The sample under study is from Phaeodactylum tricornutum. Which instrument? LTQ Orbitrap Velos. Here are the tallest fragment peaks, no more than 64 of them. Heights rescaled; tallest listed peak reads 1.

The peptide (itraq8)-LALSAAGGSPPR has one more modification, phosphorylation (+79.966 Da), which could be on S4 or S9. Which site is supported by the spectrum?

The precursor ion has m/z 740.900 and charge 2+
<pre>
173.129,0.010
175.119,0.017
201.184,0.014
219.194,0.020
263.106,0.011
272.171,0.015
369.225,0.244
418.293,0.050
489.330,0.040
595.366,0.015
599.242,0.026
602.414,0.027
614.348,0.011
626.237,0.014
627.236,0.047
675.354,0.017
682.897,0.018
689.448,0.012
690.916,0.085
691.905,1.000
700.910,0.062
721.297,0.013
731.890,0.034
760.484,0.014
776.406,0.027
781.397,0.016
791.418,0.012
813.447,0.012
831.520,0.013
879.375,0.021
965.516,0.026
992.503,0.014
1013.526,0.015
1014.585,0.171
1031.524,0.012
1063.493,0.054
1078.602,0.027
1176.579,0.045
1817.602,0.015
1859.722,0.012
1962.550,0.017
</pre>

The modification is on S9: (itraq8)-LALSAAGGS(ph)PPR. Take y7 at 721.297, b5 at 760.484 and b6 at 831.520: this evidence fits S9 and not S4.

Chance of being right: 0.99
Peak assignments:
prec-H3PO4^2	691.905
y3	369.225
b9-H3PO4	1014.585
y11	1063.493
b1	418.293
b2	489.330
prec-H2O^2	731.890
b3	602.414
y11-H3PO4	965.516
y9	879.375
y1	175.119
y9-H3PO4	781.397
y2	272.171
b5	760.484
b6	831.520
y7	721.297
b4	689.448